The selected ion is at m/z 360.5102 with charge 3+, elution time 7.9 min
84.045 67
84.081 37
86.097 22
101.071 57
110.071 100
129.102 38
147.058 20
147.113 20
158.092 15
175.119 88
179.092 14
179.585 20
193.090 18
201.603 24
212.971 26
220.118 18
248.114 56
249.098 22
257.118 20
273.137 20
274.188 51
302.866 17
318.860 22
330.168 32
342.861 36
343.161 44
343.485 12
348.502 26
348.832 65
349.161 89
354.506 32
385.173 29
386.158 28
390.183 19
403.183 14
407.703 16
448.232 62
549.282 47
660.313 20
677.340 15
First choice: QHHQTC[Propionamide]VR
Estimated probability: 0.99
Modified residues: propionamide on C6 | Theoretical neutral mass: 1078.5090 Da | Error: -0.3 ppm | Cleavages seen: 6 of 7 | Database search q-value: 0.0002 | Taxon: Bos taurus | Measured neutral mass: 1078.509 Da
Peak labels: [(175.12, "y1"), (274.19, "y2"), (448.23, "y3"), (549.28, "y4"), (677.34, "y5"), (407.70, "y6^2+"), (403.18, "b3"), (158.09, "y1-17"), (660.31, "y5-17"), (330.17, "y5-18^2+"), (248.11, "b2-18"), (249.10, "b2-17"), (385.17, "b3-18"), (386.16, "b3-17"), (193.09, "b3-18^2+"), (257.12, "b4-18^2+"), (101.07, "a1"), (354.51, "precursor-18^3+"), (84.05, "imm Q-17"), (110.07, "imm H")]

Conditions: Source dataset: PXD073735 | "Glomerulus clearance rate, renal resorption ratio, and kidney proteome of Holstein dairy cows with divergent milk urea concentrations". The sample material stems from Bos taurus. Experimental condition: strain: German Holstein; material: kidney cortex and medulla; medium: total mixed ration, 15% crude protein. Proteins were subjected to digestion with trypsin. The measurements were made on Q Exactive HF.